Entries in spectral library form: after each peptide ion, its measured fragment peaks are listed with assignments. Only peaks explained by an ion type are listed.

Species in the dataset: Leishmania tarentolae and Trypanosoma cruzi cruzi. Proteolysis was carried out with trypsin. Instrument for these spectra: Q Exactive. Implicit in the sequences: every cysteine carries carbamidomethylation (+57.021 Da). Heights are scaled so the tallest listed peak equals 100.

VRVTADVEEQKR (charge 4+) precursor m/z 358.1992
101.0712 21 Imm-Q
102.0555 38 Imm-E
175.1194 71 y1
239.1500 84 b2-NH3
256.1772 54 b2
355.2448 27 b3
431.2751 20 y3
438.2812 53 b4-H2O
456.2935 34 b4
560.3174 62 y4
689.3569 100 y5
Chance of being right: 99%

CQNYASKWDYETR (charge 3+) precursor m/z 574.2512
133.0431 42 a1
136.0756 71 Imm-Y
159.0914 29 Imm-W
175.1184 20 y1
216.1337 17 internal-SK
250.1176 19 internal-NY-CO
259.1390 13 y2-NH3
272.0696 9 b2-NH3
276.1653 45 y2
278.1114 10 internal-NY
289.0952 16 b2
403.1393 14 b3
405.2083 9 y3
499.2381 11 y7++
542.7542 18 y8++
568.2701 50 y4
659.8018 13 y10++
683.2976 61 y5
716.8323 13 y11++
869.3777 100 y6
1084.5089 21 y8
1155.5447 14 y9
Chance of being right: 99%

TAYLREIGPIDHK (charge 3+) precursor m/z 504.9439
110.0717 37 Imm-H
112.0873 2 Imm-R-NH3
129.1025 15 y1-H2O
130.0866 5 y1-NH3
136.0759 33 Imm-Y
145.0974 100 a2
147.1131 12 y1
155.0813 3 b2-H2O
173.0923 33 b2
253.0933 4 internal-DH
266.1619 14 y2-H2O
284.1720 35 y2
326.1714 3 internal-PID
336.1573 2 b3
381.1891 2 y3-H2O
383.1920 2 internal-GPID
399.1986 7 y3
433.2550 2 internal-YLR
562.3008 4 internal-YLRE
589.3427 3 y10++
609.3362 6 y5
661.8593 3 y11-H2O++
666.3587 9 y6
670.8700 6 y11++
671.3750 7 y11++ M+1
706.3916 5 y12++
734.3822 5 b6
847.4623 3 b7
904.4891 3 b8
Chance of being right: 99%

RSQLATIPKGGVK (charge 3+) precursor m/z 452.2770
129.1025 69 y1-H2O
130.0866 23 y1-NH3
147.1129 31 y1
226.1546 11 internal-PK
360.2255 23 y4
372.1986 28 b3
439.2674 25 internal-PKGGV
485.2847 42 b4
488.3217 16 y5
556.3196 25 b5
585.3718 100 y6
629.3754 9 a6
639.3594 26 b6-H2O
657.3677 48 b6
742.4588 11 a7
770.4511 11 b7
Chance of being right: 99%